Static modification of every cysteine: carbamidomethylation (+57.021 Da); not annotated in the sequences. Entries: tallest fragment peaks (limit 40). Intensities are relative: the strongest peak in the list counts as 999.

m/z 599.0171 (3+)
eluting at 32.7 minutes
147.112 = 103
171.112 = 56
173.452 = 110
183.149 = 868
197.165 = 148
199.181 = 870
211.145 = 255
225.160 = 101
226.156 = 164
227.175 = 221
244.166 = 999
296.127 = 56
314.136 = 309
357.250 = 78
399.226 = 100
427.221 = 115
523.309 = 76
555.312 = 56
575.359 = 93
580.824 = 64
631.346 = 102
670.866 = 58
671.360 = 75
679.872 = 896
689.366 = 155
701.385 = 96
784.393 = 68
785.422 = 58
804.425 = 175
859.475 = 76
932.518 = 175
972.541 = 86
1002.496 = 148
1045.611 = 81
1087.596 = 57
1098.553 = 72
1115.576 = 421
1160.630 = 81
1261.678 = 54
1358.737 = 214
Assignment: IIPIPTDIKNDFALPK (very high)
Chemical formula: C85H139N19O23 | Precursor error: +0.2 ppm | Intensity explained: 78% | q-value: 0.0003 | Source protein: Aminotransferase (aspC, D5RCE4) | Protein positions: 136-151 | Taxon: Fusobacterium nucleatum | Precursor neutral mass: 1794.029 Da | Stretches of unproven order: P3-I4, N10-D11, F12-A13
Fragment assignments: y1 = 147.112 | y2 = 244.166 | y3 = 357.250 | y5 = 575.359 | y7 = 804.425 | y8 = 932.518 | y9 = 1045.611 | y9(2+) = 523.309 | y10 = 1160.630 | y10(2+) = 580.824 | y11 = 1261.678 | y11(2+) = 631.346 | y12 = 1358.737 | y12(2+) = 679.872 | b2 = 227.175 | y2-18 = 226.156 | y12-18(2+) = 670.866 | y12-17(2+) = 671.360 | a2 = 199.181 | IP-28 internal = 183.149 | IP internal = 211.145 | PTD-18 internal = 296.127 | PTD internal = 314.136 | IPTD internal = 427.221 | PTDIK internal = 555.312

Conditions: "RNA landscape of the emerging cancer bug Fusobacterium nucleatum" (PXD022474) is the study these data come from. Sample organism: Fusobacterium nucleatum subsp. nucleatum ATCC 23726. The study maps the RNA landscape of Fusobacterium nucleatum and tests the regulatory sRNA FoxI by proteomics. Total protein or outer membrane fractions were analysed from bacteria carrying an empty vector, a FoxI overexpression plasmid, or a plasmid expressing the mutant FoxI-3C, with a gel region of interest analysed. Conditions of this sample: strain: ATCC 23726. Cleaved with trypsin. Spectra were acquired by HCD fragmentation; the instrument was Orbitrap Fusion.